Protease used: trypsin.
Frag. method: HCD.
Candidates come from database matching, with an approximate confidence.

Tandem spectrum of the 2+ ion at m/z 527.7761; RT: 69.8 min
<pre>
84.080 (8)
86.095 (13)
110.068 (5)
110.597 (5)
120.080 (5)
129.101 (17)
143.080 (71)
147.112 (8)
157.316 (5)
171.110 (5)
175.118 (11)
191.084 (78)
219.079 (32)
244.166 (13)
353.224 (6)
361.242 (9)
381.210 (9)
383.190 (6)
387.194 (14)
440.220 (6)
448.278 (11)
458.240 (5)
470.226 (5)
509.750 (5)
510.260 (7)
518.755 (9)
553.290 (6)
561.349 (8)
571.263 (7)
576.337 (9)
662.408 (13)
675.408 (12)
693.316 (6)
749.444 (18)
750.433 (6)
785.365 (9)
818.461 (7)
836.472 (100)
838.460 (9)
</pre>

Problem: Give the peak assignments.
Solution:
- 84.080: immonium K-NH3
- 86.095: immonium L/I
- 129.101: y1-H2O
- 147.112: y1
- 191.084: a2
- 219.079: b2
- 361.242: y3
- 448.278: y4
- 662.408: y6
- 749.444: y7
- 818.461: y8-H2O
- 836.472: y8

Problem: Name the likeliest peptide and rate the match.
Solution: SMSSTLSLTK (prob. 0.99)

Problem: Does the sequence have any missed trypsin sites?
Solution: No site was missed.